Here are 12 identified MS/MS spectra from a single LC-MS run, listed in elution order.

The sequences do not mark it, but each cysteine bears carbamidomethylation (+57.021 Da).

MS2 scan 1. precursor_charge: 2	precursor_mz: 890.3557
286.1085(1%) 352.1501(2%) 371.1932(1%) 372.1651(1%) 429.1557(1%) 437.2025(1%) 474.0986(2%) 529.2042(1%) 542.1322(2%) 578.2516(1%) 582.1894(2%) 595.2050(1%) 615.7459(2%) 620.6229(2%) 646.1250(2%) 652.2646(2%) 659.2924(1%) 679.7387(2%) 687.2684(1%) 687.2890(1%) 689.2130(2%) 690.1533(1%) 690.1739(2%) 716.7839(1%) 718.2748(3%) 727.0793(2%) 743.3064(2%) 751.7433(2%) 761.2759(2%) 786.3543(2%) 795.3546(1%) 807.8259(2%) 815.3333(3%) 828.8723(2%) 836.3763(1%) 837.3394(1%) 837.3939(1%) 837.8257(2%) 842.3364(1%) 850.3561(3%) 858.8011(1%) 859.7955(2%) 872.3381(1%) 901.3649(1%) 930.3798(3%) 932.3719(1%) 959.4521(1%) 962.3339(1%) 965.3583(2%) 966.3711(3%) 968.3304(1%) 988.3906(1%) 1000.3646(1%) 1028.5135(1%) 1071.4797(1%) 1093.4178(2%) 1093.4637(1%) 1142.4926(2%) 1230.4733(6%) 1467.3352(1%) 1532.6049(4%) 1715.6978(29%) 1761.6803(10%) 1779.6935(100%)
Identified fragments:
b4-64 371.1932
y9(2+) 615.7459
y5 652.2646
b6 687.2684
y11(2+) 716.7839
y6 815.3333
b7 850.3561
b8-64 901.3649
y7 930.3798
b8 965.3583
y8 1093.4178
y9 1230.4733
p 1779.6935
Top hit: TM[Oxidation]VSDHYDYSECTR, 0.90

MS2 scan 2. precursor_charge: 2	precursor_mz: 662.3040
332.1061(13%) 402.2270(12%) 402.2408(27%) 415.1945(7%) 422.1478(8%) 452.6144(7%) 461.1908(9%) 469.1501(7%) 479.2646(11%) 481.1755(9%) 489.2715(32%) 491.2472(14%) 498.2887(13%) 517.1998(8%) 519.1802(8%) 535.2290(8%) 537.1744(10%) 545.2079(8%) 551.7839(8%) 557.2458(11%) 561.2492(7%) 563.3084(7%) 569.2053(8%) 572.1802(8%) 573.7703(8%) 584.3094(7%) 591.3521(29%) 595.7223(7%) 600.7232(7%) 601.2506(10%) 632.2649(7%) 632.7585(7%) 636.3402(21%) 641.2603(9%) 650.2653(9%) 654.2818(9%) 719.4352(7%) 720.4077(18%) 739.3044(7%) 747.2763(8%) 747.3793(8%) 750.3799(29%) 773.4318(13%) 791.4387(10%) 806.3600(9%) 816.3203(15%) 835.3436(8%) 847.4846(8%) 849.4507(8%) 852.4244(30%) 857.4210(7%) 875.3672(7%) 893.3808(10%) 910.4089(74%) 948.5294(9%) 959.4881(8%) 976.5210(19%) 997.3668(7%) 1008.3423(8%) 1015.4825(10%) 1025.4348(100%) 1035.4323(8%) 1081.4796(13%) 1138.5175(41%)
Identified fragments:
y4 402.2408
internal CNF 422.1478
y5 489.2715
internal DCNF 537.1744
y10-17(2+) 561.2492
y6 636.3402
y7 750.3799
b7 835.3436
y8-17 893.3808
y8 910.4089
y9 1025.4348
y10 1138.5175
Top hit: ANLDCNFSGPTK, 0.99

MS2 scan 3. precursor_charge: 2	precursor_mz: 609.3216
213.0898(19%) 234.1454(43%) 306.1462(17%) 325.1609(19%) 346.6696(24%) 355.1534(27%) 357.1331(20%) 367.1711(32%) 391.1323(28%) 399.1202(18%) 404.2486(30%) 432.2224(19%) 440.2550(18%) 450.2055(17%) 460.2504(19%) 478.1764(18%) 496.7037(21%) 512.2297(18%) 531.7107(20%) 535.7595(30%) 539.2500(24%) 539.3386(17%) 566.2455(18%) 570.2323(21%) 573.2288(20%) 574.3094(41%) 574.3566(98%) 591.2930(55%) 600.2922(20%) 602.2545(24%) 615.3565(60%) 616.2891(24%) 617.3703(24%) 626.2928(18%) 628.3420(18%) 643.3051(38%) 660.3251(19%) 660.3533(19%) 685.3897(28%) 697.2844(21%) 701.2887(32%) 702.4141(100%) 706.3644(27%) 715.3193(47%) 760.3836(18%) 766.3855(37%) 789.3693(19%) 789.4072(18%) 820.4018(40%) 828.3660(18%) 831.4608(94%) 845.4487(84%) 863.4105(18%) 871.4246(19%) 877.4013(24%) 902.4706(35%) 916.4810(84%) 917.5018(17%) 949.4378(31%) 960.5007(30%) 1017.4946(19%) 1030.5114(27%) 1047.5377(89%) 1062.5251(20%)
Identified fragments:
y2 234.1454
y4 404.2486
y6 574.3566
y7-17 685.3897
y7 702.4141
y8 831.4608
y9 960.5007
y10-17 1030.5114
y10 1047.5377
Top hit: GISEEQGLAVSK, 0.99

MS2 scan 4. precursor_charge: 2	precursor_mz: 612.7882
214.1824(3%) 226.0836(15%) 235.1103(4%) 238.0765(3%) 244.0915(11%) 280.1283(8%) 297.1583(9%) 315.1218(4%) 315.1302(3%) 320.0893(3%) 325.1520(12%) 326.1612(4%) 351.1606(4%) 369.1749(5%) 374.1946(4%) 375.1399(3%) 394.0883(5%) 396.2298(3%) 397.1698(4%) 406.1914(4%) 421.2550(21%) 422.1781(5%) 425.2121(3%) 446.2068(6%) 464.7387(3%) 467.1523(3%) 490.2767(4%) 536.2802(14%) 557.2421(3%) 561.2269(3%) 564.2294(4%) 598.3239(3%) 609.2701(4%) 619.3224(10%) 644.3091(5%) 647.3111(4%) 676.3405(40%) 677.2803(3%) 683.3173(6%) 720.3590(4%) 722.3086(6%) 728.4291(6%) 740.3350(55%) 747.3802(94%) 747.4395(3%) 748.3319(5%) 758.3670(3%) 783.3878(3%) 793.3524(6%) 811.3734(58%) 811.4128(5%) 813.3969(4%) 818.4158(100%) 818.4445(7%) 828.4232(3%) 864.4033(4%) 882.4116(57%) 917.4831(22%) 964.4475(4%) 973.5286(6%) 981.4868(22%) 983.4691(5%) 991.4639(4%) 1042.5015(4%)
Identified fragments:
b2-18 226.0836
b2 244.0915
internal GM[Oxidation]D 320.0893
b3-18 325.1520
y7-64(2+) 374.1946
b4-17 397.1698
y7(2+) 406.1914
y3 421.2550
y4 536.2802
y5-64 619.3224
y6-64 676.3405
y5 683.3173
y6 740.3350
y7-64 747.3802
y7 811.3734
y8-64 818.4158
y8-18 864.4033
y8 882.4116
y9-64 917.4831
y9-17 964.4475
y9 981.4868
Top hit: ENVAAGM[Oxidation]DFVR, 0.99

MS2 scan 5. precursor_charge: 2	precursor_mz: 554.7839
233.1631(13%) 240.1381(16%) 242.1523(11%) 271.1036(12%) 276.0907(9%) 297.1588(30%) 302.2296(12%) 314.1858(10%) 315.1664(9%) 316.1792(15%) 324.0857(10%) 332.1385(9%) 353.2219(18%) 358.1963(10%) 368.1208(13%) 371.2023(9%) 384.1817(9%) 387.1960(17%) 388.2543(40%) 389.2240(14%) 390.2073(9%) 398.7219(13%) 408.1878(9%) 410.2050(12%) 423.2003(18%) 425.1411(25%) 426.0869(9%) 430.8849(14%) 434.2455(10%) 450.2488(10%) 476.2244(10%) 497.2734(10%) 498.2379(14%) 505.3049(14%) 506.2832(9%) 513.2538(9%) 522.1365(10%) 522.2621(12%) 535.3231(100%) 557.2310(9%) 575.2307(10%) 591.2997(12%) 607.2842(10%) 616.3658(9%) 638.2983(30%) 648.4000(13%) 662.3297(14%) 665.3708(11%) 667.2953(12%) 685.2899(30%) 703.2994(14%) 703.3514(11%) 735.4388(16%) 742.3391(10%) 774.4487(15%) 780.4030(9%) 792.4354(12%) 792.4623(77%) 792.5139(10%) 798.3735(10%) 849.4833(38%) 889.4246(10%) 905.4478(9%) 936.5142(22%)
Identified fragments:
internal GGSL 315.1664
y3 388.2543
y4 535.3231
y5 648.4000
b8-18 703.2994
y6 735.4388
y7-18 774.4487
y7 792.4623
y8 849.4833
y9 936.5142
Top hit: GDSGGSLFLQK, 0.99

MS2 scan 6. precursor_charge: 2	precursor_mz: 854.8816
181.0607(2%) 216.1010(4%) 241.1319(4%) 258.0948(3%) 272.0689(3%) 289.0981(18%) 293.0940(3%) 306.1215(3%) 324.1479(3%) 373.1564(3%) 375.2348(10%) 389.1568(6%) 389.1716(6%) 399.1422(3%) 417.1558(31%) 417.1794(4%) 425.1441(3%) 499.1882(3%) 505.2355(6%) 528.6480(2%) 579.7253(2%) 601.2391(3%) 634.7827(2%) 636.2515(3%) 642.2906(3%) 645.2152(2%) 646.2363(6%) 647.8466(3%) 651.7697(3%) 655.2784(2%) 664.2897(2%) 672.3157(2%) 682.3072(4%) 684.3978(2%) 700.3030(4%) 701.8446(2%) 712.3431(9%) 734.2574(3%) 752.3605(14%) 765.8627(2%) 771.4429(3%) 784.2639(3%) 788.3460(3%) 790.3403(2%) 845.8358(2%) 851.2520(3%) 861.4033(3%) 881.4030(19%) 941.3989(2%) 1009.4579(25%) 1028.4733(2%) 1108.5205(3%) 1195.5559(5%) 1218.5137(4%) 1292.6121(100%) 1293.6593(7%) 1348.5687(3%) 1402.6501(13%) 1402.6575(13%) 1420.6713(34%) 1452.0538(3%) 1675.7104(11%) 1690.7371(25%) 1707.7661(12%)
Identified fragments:
b2-17 272.0689
b2 289.0981
y3 375.2348
a3 389.1568
b3-18 399.1422
b3 417.1558
y8(2+) 505.2355
b5 601.2391
a6 672.3157
b6-18 682.3072
b6 700.3030
y12-18(2+) 701.8446
y6 752.3605
y13-18(2+) 765.8627
y7 881.4030
y8 1009.4579
y9 1108.5205
y10 1195.5559
y11 1292.6121
y12-18 1402.6575
y12 1420.6713
Top hit: CQQPSVQEDFDVTR, 0.99

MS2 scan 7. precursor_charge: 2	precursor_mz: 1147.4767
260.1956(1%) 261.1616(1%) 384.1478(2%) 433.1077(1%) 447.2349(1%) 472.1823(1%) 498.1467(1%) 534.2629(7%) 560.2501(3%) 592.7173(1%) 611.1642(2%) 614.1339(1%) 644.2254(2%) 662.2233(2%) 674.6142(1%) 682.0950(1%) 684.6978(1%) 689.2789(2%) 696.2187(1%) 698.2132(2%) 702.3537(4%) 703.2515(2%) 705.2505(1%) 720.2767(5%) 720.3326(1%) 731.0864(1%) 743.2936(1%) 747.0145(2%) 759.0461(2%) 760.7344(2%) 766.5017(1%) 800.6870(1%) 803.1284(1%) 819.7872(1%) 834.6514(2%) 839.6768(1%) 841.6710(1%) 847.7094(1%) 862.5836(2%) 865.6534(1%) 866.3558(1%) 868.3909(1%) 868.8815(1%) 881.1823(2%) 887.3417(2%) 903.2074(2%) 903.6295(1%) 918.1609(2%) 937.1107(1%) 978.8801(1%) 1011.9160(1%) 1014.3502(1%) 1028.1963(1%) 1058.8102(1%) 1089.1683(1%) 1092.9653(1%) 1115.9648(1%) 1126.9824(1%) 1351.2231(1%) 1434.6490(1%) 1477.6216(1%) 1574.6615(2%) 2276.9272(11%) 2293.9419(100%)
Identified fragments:
y2 260.1956
b4-17 472.1823
b5 560.2501
b6-17 703.2515
b6 720.2767
y6 720.3326
y12 1477.6216
y13 1574.6615
p 2293.9419
Top hit: LCTNACPYTDQYSNCADLK, 0.90

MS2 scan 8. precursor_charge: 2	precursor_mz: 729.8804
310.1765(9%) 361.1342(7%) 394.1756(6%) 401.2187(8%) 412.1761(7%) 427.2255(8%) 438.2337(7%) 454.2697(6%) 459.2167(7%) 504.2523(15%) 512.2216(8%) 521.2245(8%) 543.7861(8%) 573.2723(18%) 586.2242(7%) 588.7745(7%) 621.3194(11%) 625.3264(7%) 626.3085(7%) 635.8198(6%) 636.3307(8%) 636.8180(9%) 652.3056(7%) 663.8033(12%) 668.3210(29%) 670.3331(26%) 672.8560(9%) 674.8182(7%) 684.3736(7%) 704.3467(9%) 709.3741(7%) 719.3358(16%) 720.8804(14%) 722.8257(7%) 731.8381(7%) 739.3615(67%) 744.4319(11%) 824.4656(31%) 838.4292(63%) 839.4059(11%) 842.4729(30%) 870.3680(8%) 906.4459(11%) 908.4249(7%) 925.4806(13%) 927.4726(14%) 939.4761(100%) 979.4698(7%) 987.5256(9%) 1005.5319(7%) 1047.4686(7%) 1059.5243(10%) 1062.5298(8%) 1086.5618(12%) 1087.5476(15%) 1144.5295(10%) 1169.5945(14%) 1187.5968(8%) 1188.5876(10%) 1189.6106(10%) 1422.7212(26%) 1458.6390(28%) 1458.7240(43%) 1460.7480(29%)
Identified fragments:
y10(2+) 543.7861
b6 621.3194
y12-18(2+) 635.8198
y6 668.3210
p-18(2+) 720.8804
y7 739.3615
y8 838.4292
b9 906.4459
y9 939.4761
y10 1086.5618
y11-18 1169.5945
y11 1187.5968
Top hit: VATTFTVADGYSVK, 0.99

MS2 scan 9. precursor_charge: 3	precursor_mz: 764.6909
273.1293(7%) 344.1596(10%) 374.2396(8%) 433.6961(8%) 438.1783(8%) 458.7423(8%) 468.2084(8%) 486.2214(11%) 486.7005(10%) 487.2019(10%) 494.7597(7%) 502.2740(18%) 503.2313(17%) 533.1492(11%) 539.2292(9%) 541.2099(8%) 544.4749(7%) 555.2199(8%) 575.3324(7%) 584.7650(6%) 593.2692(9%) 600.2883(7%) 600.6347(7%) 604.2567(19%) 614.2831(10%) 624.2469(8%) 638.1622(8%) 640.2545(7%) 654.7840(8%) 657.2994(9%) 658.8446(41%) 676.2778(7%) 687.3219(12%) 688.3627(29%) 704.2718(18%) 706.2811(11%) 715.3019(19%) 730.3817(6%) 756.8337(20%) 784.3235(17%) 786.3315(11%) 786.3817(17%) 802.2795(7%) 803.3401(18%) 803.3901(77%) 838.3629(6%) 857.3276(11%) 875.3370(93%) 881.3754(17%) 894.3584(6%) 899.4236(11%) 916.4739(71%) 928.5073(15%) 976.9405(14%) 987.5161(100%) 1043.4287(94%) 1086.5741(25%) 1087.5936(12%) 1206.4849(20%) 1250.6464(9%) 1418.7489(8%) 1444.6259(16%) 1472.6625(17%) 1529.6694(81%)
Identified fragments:
y3 374.2396
y8(2+) 458.7423
b5 503.2313
internal CPDC 533.1492
internal PDCPA 541.2099
b6 600.2883
y6 688.3627
internal PDCPAY 704.2718
b7 715.3019
y7 803.3901
b8-18 857.3276
b8 875.3370
y8 916.4739
y9 987.5161
b10 1043.4287
y10 1086.5741
b11 1206.4849
Top hit: VAATCPDCPAYVALDNAEVQK, 0.99

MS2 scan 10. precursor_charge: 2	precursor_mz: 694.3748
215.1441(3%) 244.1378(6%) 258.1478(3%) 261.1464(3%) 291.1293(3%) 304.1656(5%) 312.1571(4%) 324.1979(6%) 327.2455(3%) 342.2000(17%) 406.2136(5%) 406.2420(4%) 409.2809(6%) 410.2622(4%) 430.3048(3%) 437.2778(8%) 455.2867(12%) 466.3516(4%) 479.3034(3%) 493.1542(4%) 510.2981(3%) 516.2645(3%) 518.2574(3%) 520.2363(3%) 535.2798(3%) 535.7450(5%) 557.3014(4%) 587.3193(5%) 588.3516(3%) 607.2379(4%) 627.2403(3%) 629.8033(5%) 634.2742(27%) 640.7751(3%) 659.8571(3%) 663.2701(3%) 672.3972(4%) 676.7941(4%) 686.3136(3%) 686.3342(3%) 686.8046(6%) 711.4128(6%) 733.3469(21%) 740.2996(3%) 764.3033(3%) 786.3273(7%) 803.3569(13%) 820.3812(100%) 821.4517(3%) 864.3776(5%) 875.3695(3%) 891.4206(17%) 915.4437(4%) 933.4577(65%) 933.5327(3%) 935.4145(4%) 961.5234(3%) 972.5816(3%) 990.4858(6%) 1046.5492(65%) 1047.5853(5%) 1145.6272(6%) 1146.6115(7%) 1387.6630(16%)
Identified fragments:
y2 304.1656
b3-18 324.1979
b3 342.2000
b4-18 437.2778
b4 455.2867
y4 520.2363
y5 634.2742
y6 733.3469
y7-17 803.3569
y7 820.3812
y8-18 915.4437
y8 933.4577
y9 1046.5492
y10 1145.6272
Top hit: EIVLLSVNDTER, 0.99

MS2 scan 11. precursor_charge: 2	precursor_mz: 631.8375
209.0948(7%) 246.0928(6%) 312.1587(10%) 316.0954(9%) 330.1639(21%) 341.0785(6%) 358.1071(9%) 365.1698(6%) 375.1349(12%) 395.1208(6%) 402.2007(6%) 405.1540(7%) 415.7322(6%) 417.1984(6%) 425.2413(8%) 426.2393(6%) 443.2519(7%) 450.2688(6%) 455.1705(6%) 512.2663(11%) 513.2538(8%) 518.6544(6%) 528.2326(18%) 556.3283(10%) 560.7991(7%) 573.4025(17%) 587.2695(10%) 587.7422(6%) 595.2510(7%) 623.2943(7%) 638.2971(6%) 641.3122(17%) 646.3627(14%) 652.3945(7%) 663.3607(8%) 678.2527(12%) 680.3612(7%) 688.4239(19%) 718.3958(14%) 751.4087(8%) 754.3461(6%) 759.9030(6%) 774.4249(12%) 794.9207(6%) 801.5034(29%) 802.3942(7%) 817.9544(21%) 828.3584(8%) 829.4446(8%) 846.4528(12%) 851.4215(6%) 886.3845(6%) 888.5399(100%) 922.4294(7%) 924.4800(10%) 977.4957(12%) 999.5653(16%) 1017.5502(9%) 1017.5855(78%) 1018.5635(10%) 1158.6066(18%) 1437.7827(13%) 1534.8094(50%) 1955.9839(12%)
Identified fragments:
b2 246.0928
b3-17 358.1071
b3 375.1349
internal SLDT 417.1984
internal LDTI 443.2519
y5 573.4025
y6 688.4239
y7 801.5034
b8-18 886.3845
y8 888.5399
y9-18 999.5653
y9 1017.5855
Top hit: NMESLDTILVK, 0.99

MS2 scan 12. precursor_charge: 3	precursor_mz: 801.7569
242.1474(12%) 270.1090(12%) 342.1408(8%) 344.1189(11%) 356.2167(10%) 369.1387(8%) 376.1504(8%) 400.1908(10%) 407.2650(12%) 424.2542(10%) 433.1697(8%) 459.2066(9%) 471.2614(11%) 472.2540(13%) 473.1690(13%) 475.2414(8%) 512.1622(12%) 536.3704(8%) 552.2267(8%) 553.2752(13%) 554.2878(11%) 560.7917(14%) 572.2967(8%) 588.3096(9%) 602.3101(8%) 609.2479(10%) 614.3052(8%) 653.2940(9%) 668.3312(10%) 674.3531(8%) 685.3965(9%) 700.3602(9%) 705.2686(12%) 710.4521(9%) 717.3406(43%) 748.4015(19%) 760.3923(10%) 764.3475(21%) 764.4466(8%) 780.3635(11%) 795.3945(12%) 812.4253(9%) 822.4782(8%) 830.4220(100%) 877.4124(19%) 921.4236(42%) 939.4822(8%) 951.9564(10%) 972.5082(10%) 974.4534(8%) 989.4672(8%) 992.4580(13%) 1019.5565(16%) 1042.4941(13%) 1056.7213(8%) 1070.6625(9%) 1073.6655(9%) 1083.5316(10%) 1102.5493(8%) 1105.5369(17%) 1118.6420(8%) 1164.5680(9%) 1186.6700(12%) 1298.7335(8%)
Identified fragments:
internal LIE 356.2167
y8(2+) 472.2540
b5-18 554.2878
b5 572.2967
y6 717.3406
y7-18 812.4253
y7 830.4220
b8 921.4236
b9-18 974.4534
b9 992.4580
b10 1105.5369
y11 1298.7335
Top hit: DLIETYGEAIIELLLQETDPK, 0.90

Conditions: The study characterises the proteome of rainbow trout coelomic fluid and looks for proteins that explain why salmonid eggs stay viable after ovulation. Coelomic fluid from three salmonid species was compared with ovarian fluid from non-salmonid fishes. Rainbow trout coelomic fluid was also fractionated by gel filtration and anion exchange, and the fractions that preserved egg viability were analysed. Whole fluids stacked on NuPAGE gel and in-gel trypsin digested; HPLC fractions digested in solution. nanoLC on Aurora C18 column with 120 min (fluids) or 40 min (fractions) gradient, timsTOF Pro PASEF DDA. Proteins were subjected to digestion with trypsin. Analysis was carried out on timsTOF Pro.